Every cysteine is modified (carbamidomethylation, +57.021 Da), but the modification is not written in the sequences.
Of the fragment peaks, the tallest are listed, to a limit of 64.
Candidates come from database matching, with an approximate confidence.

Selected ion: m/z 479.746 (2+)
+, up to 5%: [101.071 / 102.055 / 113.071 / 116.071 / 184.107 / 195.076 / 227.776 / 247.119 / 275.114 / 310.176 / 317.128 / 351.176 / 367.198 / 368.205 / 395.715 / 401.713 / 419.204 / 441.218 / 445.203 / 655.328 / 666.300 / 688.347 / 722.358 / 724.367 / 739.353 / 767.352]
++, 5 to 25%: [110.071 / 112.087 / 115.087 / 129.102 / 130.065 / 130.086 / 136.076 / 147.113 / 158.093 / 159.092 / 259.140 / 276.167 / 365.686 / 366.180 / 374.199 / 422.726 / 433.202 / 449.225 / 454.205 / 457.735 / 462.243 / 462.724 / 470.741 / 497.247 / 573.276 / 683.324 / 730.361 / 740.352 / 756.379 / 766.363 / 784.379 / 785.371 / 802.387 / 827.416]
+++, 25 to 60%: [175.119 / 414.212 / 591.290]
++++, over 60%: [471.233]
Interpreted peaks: 471.23 -> precursor-NH3++ | 175.12 -> y1+ | 591.29 -> y4+ | 414.21 -> y6-NH3++ | 462.24 -> y3+ | 422.73 -> y6++ | 470.74 -> precursor-H2O++ | 112.09 -> imm R-NH3 | 158.09 -> y1-NH3+ | 730.36 -> y5-NH3+ | 276.17 -> y2+ | 374.20 -> y5++ | 784.38 -> b6+ | 827.42 -> y6-NH3+ | 497.25 -> b4+ | 573.28 -> y4-H2O+ | 259.14 -> y2-NH3+ | 756.38 -> a6+ | 159.09 -> imm W | 683.32 -> b5+ | 766.36 -> b6-H2O+ | 365.69 -> y5-NH3++ | 767.35 -> b6-NH3+ | 195.08 -> b2-NH3+ | 666.30 -> b5-NH3+ | 368.21 -> b3+ | 655.33 -> a5+ | 184.11 -> a2+ | 102.06 -> imm E | 351.18 -> b3-NH3+
Proposed peptide: NPREWTR (99%)
PTMs: none
Molecular formula: C41H63N15O12
Calculated monoisotopic mass: 957.4781 Da
Explained intensity: 68%
Cleavages seen: 6 of 6
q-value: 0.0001
Observed mass: 957.477 Da
Residues whose order the peaks leave open: none

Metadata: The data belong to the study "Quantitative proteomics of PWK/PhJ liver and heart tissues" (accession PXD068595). The sample under study is from Mus musculus. Tissue powder lysed in guanidine hydrochloride, reduced, alkylated, trypsin digested, SPE desalted; nanoLC on 50 cm C18 column, Orbitrap Exploris 480, BoxCar DDA acquisition for individual samples; high-pH fractionated pooled library acquired by DDA. Experimental condition: strain: PWK/PhJ; material: heart. Enzymatic digestion was performed using trypsin. Mass spectrometer Orbitrap Exploris 480, fragmentation HCD.